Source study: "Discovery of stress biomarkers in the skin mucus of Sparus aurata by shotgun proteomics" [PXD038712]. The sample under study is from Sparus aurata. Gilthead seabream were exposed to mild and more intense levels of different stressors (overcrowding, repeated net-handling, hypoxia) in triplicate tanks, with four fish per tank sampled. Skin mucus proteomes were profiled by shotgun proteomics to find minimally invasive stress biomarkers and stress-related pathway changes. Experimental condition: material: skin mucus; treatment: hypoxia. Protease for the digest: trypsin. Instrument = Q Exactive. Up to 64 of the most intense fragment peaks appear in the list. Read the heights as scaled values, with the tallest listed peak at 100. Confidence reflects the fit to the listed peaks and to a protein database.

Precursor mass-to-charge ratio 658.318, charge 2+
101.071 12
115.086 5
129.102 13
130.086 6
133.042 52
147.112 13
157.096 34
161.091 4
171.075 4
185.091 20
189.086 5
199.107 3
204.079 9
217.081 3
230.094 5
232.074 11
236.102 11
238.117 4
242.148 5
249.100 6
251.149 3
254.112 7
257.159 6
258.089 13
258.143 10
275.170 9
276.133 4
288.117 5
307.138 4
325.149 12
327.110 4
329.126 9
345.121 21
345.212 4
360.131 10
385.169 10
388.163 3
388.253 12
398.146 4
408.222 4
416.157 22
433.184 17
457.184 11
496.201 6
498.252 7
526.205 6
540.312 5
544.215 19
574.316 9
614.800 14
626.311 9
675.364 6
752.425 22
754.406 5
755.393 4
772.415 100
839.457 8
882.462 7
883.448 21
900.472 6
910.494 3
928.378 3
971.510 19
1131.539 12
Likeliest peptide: SPC(cam)AQPTGELQK
Match probability: 0.99
Modified residues: carbamidomethylation on C3
Matched intensity: 81%
Bond coverage: 10 of 11
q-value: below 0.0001
Protein match: N-alpha-acetyltransferase 50 (NAA50, A0A671W5F2)
Residues: 156-167
Neutral mass: 1314.621 Da
Residues the ladder does not order: G8-E9
Explained peaks: Q immonium (101.071) | y1-H2O+ (129.102) | y1-NH3+ (130.086) | C(cam) immonium (133.042) | y1+ (147.112) | a2+ (157.096) | b2+ (185.091) | int PT (199.107) | int C(cam)A-CO (204.079) | int PC(cam)-CO (230.094) | int C(cam)A (232.074) | int LQ (242.148) | y2-H2O+ (257.159) | int PC(cam) (258.089) | y2-NH3+ (258.143) | y2+ (275.170) | int TGE (288.117) | b3-H2O+ (327.110) | int PC(cam)A (329.126) | b3+ (345.121) | int C(cam)AQ (360.131) | int PTGE (385.169) | a4+ (388.163) | y3+ (388.253) | b4-H2O+ (398.146) | b4+ (416.157) | int PC(cam)AQ (457.184) | int PTGEL (498.252) | b5-H2O+ (526.205) | b5+ (544.215) | y5+ (574.316) | y11++ (614.800) | int PTGELQ (626.311) | y6+ (675.364) | y7-H2O+ (754.406) | y7-NH3+ (755.393) | y7+ (772.415) | y8-H2O+ (882.462) | y8-NH3+ (883.448) | y8+ (900.472) | b9+ (928.378) | y9+ (971.510) | y10+ (1131.539)